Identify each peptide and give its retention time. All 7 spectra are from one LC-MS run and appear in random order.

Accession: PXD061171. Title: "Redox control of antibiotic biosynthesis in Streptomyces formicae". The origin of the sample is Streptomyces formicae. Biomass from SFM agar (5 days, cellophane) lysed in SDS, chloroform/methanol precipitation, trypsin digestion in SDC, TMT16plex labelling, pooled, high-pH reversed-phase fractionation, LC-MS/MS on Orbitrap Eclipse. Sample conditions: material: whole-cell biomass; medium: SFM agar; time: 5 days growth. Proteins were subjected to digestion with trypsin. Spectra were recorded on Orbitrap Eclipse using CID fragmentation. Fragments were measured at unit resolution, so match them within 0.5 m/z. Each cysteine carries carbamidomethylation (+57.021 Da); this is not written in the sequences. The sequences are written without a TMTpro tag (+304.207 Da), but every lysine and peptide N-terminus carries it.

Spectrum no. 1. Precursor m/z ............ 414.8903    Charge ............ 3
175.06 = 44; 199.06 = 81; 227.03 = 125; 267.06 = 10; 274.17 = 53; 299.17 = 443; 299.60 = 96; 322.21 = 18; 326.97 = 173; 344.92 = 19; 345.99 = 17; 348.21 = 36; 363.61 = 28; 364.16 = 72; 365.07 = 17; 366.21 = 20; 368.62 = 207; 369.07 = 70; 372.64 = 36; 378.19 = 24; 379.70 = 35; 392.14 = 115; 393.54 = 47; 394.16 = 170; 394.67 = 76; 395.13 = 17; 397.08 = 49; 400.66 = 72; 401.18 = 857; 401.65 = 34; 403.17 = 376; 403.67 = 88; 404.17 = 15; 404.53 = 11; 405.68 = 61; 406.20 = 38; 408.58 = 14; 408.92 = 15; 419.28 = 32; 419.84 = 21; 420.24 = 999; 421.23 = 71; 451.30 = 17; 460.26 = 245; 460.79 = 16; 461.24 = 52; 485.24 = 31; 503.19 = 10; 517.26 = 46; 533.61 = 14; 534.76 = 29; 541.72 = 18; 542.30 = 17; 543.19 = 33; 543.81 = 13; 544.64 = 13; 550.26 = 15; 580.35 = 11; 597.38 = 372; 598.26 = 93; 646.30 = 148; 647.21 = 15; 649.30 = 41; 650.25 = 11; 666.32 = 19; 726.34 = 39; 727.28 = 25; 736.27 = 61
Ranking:
- DPEHWVR [99%]
Explained peaks: 420.24 b(1), 299.17 y(4)²⁺, 403.17 y(6)-H2O²⁺, 597.38 y(4), 460.26 y(3), 646.30 b(3), 392.14 b(4)²⁺, 598.26 y(4) isotope, 421.23 b(1) isotope, 274.17 y(2), 517.26 b(2), 175.06 y(1), 726.34 y(5), 485.24 b(5)²⁺, 534.76 b(6)²⁺, 363.61 y(5)²⁺, 647.21 b(3) isotope
tR = 51.3 min

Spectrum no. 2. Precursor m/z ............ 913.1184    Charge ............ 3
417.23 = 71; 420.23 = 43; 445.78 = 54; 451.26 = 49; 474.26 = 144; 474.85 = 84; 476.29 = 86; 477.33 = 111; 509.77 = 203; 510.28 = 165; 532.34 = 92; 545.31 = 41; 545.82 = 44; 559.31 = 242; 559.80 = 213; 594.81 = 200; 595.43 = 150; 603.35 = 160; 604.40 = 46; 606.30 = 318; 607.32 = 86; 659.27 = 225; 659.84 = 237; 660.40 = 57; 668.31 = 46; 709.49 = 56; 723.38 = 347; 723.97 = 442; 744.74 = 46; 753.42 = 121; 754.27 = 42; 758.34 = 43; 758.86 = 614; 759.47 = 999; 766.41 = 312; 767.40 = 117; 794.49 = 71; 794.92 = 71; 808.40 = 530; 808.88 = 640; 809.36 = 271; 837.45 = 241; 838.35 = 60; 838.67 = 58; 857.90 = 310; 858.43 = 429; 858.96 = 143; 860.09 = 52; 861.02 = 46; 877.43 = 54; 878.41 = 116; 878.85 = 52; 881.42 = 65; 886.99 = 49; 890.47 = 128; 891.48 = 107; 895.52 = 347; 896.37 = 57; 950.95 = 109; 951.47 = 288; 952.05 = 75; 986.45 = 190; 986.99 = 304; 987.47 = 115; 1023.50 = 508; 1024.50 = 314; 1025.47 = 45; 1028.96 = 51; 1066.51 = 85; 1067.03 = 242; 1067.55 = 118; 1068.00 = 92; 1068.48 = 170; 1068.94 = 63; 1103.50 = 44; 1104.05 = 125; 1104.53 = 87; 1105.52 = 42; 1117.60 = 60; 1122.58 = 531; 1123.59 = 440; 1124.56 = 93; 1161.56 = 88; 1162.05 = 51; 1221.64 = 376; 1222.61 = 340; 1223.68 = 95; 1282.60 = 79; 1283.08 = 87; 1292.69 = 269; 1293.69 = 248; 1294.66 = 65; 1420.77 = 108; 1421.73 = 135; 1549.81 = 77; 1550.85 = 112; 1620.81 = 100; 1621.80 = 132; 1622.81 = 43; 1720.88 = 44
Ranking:
- DADFHGAVAEQAVVDAAYADLER [99%]
Explained peaks: 808.88 b(13)²⁺, 758.86 b(12)²⁺, 1122.58 y(10), 1023.50 y(9), 1123.59 y(10) isotope, 858.43 b(14)²⁺, 1221.64 y(11), 723.38 b(11)²⁺, 1222.61 y(11) isotope, 606.30 b(3), 1024.50 y(9) isotope, 766.41 y(6), 986.99 b(17)²⁺, 951.47 b(16)²⁺, 1292.69 y(12), 1293.69 y(12) isotope, 559.31 b(8)²⁺, 837.45 y(7), 659.27 b(10)²⁺, 509.77 b(7)²⁺, 594.81 b(9)²⁺, 1068.48 b(18)²⁺, 603.35 y(5), 474.26 b(6)²⁺ or b(2)-NH3, 890.47 b(5), 753.42 b(4), 767.40 y(6) isotope, 1420.77 y(13), 1620.81 y(15), 532.34 y(4), 1104.53 y(10)-H2O, 607.32 b(3) isotope, 1066.51 y(20)²⁺, 1282.60 b(22)²⁺, 1549.81 y(14), 417.23 y(3), 1117.60 b(8), 838.35 y(7) isotope, 886.99 y(17)-H2O²⁺, 604.40 y(5) isotope, 1103.50 b(19)²⁺, 420.23 b(1), 754.27 b(4) isotope
tR = 85.5 min

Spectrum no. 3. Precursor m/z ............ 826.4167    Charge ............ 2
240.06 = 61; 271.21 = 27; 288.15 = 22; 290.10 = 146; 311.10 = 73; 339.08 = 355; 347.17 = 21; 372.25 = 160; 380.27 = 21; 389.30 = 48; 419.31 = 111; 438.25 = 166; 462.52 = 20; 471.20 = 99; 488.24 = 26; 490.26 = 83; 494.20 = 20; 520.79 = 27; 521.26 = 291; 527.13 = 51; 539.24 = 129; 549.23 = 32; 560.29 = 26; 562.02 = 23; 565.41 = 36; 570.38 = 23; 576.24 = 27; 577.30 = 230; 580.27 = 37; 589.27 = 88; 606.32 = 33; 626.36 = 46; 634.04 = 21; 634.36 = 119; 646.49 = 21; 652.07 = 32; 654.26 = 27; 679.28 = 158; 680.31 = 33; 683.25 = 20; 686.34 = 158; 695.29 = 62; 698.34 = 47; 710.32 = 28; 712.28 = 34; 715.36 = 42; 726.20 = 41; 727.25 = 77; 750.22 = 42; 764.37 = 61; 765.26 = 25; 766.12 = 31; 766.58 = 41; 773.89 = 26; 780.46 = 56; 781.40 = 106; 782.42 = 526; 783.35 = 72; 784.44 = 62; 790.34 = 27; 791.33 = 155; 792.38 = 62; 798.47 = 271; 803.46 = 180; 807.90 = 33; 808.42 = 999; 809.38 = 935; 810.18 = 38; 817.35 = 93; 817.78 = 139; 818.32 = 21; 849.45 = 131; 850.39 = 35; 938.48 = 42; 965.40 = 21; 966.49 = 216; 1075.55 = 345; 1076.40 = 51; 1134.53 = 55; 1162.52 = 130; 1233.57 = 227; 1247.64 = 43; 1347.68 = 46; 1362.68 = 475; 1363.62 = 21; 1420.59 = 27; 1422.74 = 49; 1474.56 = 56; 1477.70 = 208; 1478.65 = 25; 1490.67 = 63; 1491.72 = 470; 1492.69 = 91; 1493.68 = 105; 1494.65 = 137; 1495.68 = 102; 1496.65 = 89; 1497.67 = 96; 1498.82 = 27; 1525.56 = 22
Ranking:
- NASPEYPAIDDR [99%]
Explained peaks: 1362.68 b(10), 1075.55 y(9), 577.30 b(3), 1233.57 y(11), 966.49 b(6), 1477.70 b(11), 803.46 b(5), 686.34 y(6), 290.10 y(2), 849.45 y(7), 1162.52 y(10), 419.31 b(1), 817.35 precursor-H2O²⁺, 589.27 y(5), 490.26 b(2), 1134.53 b(8), 1076.40 y(9) isotope, 1247.64 b(9), 938.48 a(6), 850.39 y(7) isotope, 549.23 a(3), 560.29 b(3)-NH3, 1478.65 b(11) isotope, 1363.62 b(10) isotope
tR = 50.8 min

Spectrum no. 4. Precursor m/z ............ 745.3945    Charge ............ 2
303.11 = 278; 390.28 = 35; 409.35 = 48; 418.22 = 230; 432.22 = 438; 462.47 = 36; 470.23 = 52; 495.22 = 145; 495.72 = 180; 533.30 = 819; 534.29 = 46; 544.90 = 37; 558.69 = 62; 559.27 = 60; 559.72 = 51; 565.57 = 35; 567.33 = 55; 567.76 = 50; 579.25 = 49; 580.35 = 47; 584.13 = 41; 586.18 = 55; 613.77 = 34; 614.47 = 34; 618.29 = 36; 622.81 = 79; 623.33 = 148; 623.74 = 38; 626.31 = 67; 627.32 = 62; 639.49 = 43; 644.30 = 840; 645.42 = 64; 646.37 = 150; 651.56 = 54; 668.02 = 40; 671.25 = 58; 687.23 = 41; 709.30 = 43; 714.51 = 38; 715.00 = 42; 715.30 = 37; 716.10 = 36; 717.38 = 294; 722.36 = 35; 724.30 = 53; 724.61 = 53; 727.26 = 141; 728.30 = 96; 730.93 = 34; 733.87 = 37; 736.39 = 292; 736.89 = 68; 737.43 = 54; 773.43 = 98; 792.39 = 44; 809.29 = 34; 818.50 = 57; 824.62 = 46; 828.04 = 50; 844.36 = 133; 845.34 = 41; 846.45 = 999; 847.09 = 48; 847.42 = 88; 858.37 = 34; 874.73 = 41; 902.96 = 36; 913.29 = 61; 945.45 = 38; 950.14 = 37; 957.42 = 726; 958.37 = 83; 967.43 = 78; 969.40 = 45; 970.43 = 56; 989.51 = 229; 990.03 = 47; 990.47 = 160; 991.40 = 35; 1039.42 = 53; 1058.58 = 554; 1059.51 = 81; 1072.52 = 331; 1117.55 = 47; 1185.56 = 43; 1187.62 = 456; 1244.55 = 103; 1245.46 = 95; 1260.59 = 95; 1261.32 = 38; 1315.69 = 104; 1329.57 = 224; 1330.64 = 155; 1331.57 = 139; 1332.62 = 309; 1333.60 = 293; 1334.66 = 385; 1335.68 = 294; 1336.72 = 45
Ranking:
- LDLAEPDEQR [99%]
Explained peaks: 846.45 b(5), 644.30 y(5), 533.30 b(2), 957.42 y(8), 1058.58 b(7), 1187.62 b(8), 432.22 y(3), 1072.52 y(9), 717.38 b(4), 736.39 precursor-H2O²⁺, 303.11 y(2), 418.22 b(1), 646.37 b(3), 844.36 y(7), 1315.69 b(9), 773.43 y(6), 958.37 y(8) isotope, 1059.51 b(7) isotope, 626.31 y(5)-H2O, 645.42 y(5) isotope, 818.50 a(5), 534.29 b(2) isotope, 845.34 y(7) isotope, 618.29 a(3), 390.28 a(1)
tR = 59.2 min

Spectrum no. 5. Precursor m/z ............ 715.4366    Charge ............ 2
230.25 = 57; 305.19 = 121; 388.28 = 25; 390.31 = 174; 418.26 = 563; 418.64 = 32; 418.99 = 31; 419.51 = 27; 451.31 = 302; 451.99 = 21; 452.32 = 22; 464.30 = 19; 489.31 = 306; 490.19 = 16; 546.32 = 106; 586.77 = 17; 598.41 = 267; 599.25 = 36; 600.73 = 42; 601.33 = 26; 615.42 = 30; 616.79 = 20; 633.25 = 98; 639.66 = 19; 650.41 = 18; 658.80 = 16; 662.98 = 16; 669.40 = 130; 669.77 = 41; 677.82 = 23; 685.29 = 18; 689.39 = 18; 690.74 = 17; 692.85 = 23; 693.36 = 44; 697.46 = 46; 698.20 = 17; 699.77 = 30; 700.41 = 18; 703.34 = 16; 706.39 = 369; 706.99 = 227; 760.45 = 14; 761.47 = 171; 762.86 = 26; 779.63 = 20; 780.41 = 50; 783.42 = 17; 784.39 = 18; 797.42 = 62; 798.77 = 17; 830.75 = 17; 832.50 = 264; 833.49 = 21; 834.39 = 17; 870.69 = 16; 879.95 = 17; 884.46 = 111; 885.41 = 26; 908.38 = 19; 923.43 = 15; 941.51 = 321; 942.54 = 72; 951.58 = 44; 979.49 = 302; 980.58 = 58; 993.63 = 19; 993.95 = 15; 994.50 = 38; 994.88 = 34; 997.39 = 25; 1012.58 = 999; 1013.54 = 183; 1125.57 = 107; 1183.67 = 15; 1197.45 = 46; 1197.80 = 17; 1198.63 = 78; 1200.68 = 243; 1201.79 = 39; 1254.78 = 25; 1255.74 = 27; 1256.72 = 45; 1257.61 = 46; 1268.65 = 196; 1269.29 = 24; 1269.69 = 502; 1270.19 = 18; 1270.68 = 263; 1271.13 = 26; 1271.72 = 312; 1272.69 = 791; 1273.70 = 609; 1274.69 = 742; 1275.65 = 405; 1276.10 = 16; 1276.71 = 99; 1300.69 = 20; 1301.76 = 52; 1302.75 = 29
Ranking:
- IAGSQAFK [99%]
Explained peaks: 1012.58 y(7), 418.26 b(1), 706.39 precursor-H2O²⁺, 941.51 y(6), 489.31 b(2), 451.31 y(1), 979.49 b(7), 598.41 y(2), 832.50 b(6), 1013.54 y(7) isotope, 390.31 a(1), 761.47 b(5), 669.40 y(3), 884.46 y(5), 546.32 b(3), 633.25 b(4), 942.54 y(6) isotope, 797.42 y(4), 980.58 b(7) isotope, 780.41 y(4)-NH3, 951.58 a(7), 994.50 y(7)-H2O, 599.25 y(2) isotope, 615.42 b(4)-H2O, 885.41 y(5) isotope, 833.49 b(6) isotope, 490.19 b(2) isotope
tR = 61.9 min

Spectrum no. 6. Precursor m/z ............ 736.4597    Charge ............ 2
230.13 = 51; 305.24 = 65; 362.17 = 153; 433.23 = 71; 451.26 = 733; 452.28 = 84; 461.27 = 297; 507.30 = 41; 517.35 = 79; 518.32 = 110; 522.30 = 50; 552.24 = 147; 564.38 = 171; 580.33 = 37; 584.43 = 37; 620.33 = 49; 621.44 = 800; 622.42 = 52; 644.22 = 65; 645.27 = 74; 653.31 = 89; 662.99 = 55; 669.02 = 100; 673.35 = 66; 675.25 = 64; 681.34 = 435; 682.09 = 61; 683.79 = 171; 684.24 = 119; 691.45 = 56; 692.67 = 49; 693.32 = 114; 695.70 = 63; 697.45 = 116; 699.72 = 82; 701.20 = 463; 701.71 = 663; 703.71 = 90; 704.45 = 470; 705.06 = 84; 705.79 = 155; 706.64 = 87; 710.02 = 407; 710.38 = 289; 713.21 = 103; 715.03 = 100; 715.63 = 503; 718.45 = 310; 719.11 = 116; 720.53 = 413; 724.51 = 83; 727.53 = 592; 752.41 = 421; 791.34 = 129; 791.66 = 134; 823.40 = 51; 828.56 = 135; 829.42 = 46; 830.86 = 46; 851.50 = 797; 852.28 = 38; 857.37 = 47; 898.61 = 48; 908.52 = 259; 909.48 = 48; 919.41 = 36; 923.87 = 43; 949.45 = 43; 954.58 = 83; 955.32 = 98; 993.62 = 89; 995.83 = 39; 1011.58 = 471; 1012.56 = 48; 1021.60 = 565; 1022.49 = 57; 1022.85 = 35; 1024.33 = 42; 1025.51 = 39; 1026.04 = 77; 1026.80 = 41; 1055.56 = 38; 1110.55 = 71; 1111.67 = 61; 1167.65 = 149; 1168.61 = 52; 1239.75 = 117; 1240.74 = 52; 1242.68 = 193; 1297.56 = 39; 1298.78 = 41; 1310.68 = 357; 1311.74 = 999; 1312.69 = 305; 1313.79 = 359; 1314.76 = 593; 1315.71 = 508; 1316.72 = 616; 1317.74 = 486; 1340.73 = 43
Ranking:
- GVGYAVGIK [99%]
Explained peaks: 621.44 y(3), 851.50 b(6), 451.26 y(1), 727.53 precursor-H2O²⁺, 1021.60 b(8), 1011.58 y(7), 681.34 b(4), 752.41 b(5), 720.53 y(4), 461.27 b(2), 908.52 b(7), 564.38 y(2), 362.17 b(1), 791.66 y(5), 518.32 b(3), 993.62 a(8) or y(7)-H2O, 452.28 y(1) isotope, 954.58 y(6), 1022.49 b(8) isotope, 622.42 y(3) isotope, 909.48 b(7) isotope, 1012.56 y(7) isotope
tR = 67.1 min

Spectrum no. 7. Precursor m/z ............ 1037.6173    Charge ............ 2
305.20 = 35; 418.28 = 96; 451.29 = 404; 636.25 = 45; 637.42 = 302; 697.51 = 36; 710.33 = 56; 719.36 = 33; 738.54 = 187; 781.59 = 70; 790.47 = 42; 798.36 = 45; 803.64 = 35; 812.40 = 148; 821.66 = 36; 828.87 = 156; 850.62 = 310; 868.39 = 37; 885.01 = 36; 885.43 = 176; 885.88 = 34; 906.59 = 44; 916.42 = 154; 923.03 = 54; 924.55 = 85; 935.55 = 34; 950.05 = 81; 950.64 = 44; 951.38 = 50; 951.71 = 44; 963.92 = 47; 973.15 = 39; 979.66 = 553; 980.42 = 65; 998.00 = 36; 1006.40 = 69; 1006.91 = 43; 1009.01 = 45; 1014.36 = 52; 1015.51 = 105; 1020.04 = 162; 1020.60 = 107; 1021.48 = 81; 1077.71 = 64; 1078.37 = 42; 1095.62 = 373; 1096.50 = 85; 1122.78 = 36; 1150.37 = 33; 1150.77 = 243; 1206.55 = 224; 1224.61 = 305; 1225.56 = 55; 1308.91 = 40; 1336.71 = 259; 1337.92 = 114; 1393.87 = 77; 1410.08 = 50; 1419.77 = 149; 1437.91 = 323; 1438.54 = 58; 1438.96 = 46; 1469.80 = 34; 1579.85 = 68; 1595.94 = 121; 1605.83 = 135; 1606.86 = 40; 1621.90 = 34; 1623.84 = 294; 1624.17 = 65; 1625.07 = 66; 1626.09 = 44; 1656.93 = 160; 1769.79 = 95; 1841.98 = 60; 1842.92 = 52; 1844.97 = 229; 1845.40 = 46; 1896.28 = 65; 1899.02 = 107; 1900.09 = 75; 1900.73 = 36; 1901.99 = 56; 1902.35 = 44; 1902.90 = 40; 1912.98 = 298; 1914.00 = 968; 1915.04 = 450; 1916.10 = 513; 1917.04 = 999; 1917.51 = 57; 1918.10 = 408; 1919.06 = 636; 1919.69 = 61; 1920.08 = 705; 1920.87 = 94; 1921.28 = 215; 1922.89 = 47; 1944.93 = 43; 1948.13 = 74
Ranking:
- LKEGNWTWK [99%]
Explained peaks: 979.66 b(3), 451.29 y(1), 1095.62 y(6), 1437.91 b(7), 850.62 b(2), 1224.61 y(7), 637.42 y(2), 1623.84 b(8), 1336.71 b(6), 1150.77 b(5), 1206.55 y(7)-H2O, 738.54 y(3), 1656.93 y(8), 828.87 y(8)²⁺, 1419.77 b(7)-H2O, 812.40 b(8)²⁺, 1605.83 b(8)-H2O, 1595.94 a(8), 1020.60 y(5)-H2O, 418.28 b(1), 924.55 y(4), 1096.50 y(6) isotope, 1021.48 y(5)-H2O isotope, 1077.71 y(6)-H2O, 1225.56 y(7) isotope, 906.59 y(4)-H2O, 951.71 a(3), 1122.78 a(5)
tR = 73.1 min